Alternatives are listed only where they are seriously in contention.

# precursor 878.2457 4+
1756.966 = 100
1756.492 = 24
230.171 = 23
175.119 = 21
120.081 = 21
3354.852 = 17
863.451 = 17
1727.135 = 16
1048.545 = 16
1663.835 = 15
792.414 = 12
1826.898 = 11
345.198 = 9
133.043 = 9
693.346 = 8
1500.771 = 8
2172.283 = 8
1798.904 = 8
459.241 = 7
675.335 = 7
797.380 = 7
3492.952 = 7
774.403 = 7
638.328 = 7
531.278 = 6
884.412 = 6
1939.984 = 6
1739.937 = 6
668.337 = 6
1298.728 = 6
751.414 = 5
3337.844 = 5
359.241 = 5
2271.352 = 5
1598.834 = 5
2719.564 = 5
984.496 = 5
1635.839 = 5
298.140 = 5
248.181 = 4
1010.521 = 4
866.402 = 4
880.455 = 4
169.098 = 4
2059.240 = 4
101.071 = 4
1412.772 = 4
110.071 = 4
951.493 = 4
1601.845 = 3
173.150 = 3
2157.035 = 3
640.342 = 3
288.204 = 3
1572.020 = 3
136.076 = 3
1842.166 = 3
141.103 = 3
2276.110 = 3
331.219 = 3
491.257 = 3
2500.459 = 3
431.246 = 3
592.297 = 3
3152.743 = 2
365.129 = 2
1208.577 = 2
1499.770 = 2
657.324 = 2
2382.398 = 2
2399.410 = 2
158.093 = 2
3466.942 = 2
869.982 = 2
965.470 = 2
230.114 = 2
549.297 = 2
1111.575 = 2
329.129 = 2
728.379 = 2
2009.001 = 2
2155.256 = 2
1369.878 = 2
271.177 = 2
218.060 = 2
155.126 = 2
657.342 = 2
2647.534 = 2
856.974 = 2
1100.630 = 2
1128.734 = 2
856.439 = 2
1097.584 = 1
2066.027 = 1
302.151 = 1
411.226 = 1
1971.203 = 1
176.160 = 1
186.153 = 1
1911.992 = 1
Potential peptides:
1. (tmt)-TC(cam)TTVAFTQVNSEDK(tmt)GALAK(tmt)LVEAIR (prob. 0.99)
Error: +0.1 ppm
Share of listed intensity explained: 32%
Cleavages seen: 17 of 25
Protein match: Large ribosomal subunit protein eL8 (RPL7A, P62424)
Protein's organism: Homo sapiens
Observed mass: 3508.954 Da
Order taken from the database: C2-T3, N11-S12, G16-L18, A19-E23
Peak assignments: y1 175.119; y2 288.204; y3 359.241; y8 1128.734; y11 1369.878; y12 1727.135; y13 1842.166; y14 1971.203; y16 2172.283; y17 2271.352; y18 2399.410; y19 2500.459; y20 2647.534; b1 331.219; b3 592.297; b4 693.346; b5 792.414; b6 863.451; b7 1010.521; b8 1111.575; y1-17 158.093; y2-17 271.177; y16-17 2155.256; y18-17 2382.398; b4-18 675.335; b5-18 774.403; imm Q 101.071; imm F 120.081; imm C(cam) 133.043; tag ion 230.171

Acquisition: Species: Homo sapiens. Experimental condition: strain: iPSC line with NKX2-1 GFP and SFTPC tdTomato reporters; material: iPSC-derived alveolar epithelial type 2 cells; genotype: doxycycline-inducible KRAS G12D in AAVS1; extract: whole proteome; tmt mix: doxycycline vs vehicle. The digest was prepared with trypsin. Mass spectrometer used: Q Exactive HF-X. Charge deconvolution was applied to those fragments whose charge was readable.